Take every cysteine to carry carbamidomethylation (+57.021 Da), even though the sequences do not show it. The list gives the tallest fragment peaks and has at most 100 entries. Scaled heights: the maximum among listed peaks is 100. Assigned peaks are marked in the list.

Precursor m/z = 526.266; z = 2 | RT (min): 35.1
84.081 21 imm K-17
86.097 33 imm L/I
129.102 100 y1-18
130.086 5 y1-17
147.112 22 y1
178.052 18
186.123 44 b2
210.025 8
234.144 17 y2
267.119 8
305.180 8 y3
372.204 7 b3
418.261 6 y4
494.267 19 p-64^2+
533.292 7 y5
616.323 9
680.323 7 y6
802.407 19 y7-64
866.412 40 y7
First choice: GKWM[+15.9949]DLASK, near certain
Mods: oxidation on M4
Chemical formula: C46H74N12O14S
Share of listed intensity explained: 89%
Bonds covered: 7 of 8
Source protein: Myosin-binding protein C, slow-type (Mybpc1, A0A571BEN1)
Position in protein: 84-92
Protein's organism: Mus musculus
Residues whose order the peaks leave open: G1-K2

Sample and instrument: Biological source: Mus musculus. The study asks how plakoglobin, the dystrophin glycoprotein complex and the insulin receptor form a signaling assembly that controls mouse skeletal muscle size. Plakoglobin-containing protein complexes from mouse muscle were purified by chromatography (gel filtration, anion exchange or 6His-plakoglobin pull-down), separated by SDS-PAGE and identified by mass spectrometry. Anion exchange (Resource Q) peak fraction of mouse muscle plakoglobin complexes; SDS-PAGE, in-gel reduction, carbamidomethylation, trypsin digestion; C18 reverse-phase nanoLC, Q Exactive Plus, positive mode, top-10 HCD. Sample details: extract: anion exchange (Resource Q) protein complex fraction, SDS-PAGE lane in-gel digest. Digest: trypsin. Fragmentation method: HCD.